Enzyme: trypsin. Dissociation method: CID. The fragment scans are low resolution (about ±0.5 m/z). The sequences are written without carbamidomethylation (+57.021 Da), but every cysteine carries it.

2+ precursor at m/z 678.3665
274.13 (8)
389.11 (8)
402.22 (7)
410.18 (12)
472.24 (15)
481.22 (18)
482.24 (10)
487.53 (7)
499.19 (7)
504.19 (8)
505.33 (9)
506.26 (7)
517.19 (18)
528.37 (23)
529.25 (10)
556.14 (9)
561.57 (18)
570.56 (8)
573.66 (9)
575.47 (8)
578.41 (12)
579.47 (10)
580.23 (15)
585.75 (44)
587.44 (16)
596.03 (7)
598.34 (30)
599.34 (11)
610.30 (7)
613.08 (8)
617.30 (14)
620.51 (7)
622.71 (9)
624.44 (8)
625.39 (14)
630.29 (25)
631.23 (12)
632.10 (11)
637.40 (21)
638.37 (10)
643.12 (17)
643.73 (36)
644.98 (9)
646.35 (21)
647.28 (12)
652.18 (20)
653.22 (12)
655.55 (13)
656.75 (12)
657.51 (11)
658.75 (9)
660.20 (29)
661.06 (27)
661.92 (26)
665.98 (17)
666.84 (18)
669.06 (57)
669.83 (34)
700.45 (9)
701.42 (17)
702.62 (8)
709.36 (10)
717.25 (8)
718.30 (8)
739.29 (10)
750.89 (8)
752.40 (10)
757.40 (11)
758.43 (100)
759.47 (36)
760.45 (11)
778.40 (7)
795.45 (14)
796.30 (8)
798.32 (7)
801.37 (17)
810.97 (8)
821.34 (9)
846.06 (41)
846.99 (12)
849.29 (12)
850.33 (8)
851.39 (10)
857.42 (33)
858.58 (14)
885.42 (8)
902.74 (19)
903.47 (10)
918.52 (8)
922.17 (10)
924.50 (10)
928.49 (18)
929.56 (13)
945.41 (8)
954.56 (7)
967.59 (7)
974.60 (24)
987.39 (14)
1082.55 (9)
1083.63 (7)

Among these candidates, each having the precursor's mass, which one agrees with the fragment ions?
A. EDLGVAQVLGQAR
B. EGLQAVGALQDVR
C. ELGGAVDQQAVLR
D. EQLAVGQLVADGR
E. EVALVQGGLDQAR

EGLQAVGALQDVR, listed as B. The counts of b and y ions that match are 3 for A, 15 for B, 2 for C, 4 for D and 2 for E.

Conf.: firm
Interpreted peaks: 758.43 is y7 | 669.06 is parent-H2O++ | 585.75 is y11++ | 759.47 is y7 isotope | 857.42 is y8 | 598.34 is b6 | 630.29 is y5 | 481.22 is b5-H2O | 928.49 is y9 | 517.19 is y4 | 701.42 is y6 | 580.23 is b6-H2O | 858.58 is y8 isotope | 929.56 is y9 isotope | 631.23 is y5 isotope | 410.18 is b4-H2O | 599.34 is b6 isotope | 709.36 is b8-NH3 | 1082.55 is b11 | 274.13 is y2 | 389.11 is y3 | 1083.63 is b11 isotope | 967.59 is b10